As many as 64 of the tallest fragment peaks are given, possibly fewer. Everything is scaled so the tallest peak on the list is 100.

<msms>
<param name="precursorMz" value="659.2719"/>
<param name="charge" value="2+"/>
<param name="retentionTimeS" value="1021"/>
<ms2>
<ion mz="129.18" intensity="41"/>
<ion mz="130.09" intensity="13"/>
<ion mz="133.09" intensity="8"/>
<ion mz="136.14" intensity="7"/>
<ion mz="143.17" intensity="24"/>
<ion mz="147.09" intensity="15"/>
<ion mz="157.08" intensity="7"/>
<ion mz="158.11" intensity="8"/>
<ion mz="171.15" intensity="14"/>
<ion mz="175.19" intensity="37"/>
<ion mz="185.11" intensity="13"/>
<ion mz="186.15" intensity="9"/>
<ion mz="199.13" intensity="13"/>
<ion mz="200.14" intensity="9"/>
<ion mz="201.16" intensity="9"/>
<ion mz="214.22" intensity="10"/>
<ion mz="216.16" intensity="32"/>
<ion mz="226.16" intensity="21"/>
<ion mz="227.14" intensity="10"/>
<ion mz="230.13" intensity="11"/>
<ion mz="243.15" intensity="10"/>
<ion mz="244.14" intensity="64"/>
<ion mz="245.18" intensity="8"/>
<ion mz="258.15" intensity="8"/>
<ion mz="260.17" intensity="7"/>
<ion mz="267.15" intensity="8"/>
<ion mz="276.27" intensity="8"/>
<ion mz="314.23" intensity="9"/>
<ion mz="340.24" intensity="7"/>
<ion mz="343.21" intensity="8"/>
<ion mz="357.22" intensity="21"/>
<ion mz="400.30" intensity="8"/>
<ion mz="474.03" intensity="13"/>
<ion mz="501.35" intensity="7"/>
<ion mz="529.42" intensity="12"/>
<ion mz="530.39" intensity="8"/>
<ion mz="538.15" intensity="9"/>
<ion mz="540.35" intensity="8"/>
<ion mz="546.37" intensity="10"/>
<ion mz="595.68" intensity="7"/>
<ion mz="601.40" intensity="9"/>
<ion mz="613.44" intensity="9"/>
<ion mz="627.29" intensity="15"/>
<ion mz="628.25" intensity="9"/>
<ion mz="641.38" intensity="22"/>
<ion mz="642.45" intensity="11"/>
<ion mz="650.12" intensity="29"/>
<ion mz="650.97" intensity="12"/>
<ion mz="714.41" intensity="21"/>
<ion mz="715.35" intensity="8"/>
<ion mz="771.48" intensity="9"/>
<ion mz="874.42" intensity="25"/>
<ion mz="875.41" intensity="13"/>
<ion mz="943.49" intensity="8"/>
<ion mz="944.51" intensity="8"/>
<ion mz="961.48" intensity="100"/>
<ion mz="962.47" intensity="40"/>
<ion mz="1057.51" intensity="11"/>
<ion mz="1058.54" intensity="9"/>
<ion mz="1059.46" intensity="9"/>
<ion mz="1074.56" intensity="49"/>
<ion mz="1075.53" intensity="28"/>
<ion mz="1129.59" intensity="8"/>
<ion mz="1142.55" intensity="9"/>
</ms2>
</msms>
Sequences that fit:
1) NEISC(cam)SSSYDR (prob. 99%)
Modifications: carbamidomethylation on C5 | Chemical formula: C51H80N16O23S | Error: -0.8 ppm | Cleavages seen: 7 of 10 | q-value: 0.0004 | From protein: Uncharacterized protein (A0A913WWE8) | Taxon: Exaiptasia diaphana
Labelled peaks: immonium Y 136.14 | y1-H2O+ 157.08 | y1-NH3+ 158.11 | y1+ 175.19 | a2+ 216.16 | b2-H2O+ 226.16 | b2+ 244.14 | y5++ 314.23 | b3-NH3+ 340.24 | b3+ 357.22 | y4+ 540.35 | y5+ 627.29 | y6+ 714.41 | y6+ iso1 715.35 | y7+ 874.42 | y7+ iso1 875.41 | y8+ 961.48 | y8+ iso1 962.47 | y9-NH3+ 1057.51 | y9-NH3+ iso1 1058.54 | y9+ 1074.56 | y9+ iso1 1075.53

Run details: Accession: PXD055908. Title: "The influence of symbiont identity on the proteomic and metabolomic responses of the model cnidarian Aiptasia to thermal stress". The sample was obtained from Exaiptasia diaphana. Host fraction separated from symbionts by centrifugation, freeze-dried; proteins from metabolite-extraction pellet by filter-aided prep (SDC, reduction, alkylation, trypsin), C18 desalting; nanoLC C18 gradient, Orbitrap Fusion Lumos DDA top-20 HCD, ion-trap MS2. Enzyme used for proteolysis: trypsin. Acquisition: HCD on Orbitrap Fusion Lumos. Fragment m/z values are accurate only to about 0.5.